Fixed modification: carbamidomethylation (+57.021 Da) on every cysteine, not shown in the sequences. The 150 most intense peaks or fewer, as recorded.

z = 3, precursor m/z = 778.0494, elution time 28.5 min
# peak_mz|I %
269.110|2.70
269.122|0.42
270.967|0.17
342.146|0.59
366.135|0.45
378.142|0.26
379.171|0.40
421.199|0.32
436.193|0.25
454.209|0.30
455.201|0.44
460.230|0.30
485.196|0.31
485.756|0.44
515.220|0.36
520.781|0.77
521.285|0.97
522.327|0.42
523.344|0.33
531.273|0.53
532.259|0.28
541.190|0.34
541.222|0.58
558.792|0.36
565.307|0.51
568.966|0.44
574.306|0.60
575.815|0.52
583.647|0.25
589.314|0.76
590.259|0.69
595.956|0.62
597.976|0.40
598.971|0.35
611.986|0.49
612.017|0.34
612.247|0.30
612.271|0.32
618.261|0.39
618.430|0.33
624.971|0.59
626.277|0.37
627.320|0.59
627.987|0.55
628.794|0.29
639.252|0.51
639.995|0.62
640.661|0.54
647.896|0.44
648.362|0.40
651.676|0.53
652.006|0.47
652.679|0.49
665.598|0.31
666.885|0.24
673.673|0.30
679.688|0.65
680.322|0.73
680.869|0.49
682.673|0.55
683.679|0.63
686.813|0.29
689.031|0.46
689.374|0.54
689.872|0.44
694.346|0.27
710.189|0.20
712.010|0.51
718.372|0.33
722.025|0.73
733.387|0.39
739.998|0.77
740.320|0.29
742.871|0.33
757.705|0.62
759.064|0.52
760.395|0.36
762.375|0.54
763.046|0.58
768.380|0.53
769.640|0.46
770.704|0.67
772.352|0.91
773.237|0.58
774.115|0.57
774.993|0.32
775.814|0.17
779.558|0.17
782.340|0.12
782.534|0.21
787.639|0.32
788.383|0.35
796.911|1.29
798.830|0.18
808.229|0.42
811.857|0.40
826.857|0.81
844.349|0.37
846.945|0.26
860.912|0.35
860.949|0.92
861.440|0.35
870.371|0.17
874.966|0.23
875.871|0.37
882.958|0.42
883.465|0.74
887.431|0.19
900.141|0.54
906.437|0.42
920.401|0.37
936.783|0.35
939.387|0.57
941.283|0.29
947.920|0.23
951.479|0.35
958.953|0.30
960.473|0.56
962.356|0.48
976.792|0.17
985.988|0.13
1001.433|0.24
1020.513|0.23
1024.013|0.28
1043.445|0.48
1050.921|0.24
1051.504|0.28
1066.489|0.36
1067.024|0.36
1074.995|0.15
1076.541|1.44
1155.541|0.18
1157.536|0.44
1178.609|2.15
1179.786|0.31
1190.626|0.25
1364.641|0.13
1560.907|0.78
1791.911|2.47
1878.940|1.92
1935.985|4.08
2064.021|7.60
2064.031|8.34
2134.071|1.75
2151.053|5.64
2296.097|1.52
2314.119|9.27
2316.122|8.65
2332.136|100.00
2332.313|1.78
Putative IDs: {"RRLLEGEDAHLSSQQASGQSY": "probable, 90%"}
PTMs: none; Molecular formula: C96H154N32O36; Calculated mass: 2331.1203 Da; Error: +2.6 ppm; Bond coverage: 6 of 20; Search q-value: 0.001; Organism: Homo sapiens; Neutral mass: 2331.126 Da
Peak identities: 269.110 is y2; 520.781 is b9^2; 521.285 is b9^2 M+1; 541.222 is y5; 740.320 is y7; 796.911 is b14^2; 1067.024 is b20-18^2; 1791.911 is b16; 1878.940 is b17; 2064.021 is b19; 2151.053 is b20; 2332.136 is precursor

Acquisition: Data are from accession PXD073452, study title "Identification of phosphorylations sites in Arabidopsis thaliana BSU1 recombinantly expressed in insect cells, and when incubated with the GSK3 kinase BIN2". The sample analysed here came from Arabidopsis thaliana. Digestion protease: chymotrypsin.